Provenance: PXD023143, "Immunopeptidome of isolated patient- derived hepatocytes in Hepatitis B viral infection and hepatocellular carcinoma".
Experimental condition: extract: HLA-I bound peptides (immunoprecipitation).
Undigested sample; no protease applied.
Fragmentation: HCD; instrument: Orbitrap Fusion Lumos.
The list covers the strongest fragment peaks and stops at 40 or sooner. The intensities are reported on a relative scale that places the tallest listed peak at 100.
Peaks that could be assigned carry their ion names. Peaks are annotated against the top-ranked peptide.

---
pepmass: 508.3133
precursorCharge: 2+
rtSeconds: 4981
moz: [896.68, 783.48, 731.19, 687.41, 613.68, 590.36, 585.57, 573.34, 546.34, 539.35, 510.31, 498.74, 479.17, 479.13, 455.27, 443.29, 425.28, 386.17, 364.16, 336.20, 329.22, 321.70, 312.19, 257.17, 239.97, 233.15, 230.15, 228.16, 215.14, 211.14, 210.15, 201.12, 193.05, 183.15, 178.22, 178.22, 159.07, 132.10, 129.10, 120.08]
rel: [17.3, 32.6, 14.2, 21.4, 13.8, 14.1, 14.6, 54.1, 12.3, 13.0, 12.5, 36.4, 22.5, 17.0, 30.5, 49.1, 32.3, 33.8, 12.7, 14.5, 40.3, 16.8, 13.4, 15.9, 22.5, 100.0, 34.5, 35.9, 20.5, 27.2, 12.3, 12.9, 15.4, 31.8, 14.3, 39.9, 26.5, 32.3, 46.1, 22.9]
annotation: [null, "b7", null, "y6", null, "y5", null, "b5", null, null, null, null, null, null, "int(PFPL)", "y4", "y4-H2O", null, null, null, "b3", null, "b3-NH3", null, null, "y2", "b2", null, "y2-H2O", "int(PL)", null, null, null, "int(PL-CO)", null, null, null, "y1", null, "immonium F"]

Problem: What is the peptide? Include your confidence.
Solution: TKVPFPLTL 0.98

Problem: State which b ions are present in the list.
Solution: b2, b3, b5 and b7.